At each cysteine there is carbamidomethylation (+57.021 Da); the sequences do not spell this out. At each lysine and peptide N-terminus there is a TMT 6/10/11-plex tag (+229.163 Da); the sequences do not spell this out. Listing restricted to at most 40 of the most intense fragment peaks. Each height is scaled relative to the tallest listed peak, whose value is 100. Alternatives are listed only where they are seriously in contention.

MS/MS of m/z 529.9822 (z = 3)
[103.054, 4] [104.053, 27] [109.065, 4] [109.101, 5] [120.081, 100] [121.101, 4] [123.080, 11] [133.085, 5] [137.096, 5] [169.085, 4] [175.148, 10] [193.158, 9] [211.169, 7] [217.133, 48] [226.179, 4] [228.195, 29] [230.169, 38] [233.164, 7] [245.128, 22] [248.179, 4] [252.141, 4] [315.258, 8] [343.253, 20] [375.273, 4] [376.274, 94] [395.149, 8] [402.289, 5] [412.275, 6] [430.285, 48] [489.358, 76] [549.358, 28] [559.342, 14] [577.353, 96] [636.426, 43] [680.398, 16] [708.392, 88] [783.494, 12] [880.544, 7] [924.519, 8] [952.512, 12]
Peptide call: LSFMPFFLK (prob. 0.99)
Precursor mass error: -3.3 ppm
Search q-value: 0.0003
Protein match: Lipoamide acyltransferase component of branched-chain alpha-keto acid dehydrogenase complex, mitochondrial (Dbt, P53395)
Residues: 305-313
Organism: Mus musculus
Observed mass: 1586.925 Da
Order not fixed by the main ion series: none
Interpreted peaks: 376.27 -> y1, 489.36 -> y2, 636.43 -> y3, 783.49 -> y4, 880.54 -> y5, 343.25 -> b1, 430.29 -> b2, 577.35 -> b3, 708.39 -> b4, 952.51 -> b6, 412.28 -> b2-H2O, 559.34 -> b3-H2O, 315.26 -> a1, 402.29 -> a2, 549.36 -> a3, 680.40 -> a4, 924.52 -> a6, 217.13 -> PF-CO internal, 245.13 -> PF internal, 104.05 -> immonium M, 120.08 -> immonium F, 230.17 -> tag ion

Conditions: Biological source: Mus musculus. Sample conditions: material: CD4+ T cell blasts; extract: streptavidin affinity purification; mixed: p110δ-AviTag vs control pull-down, unstimulated vs TCR-stimulated. Proteolysis was carried out with trypsin. Spectra from Q Exactive Plus, fragmentation method HCD.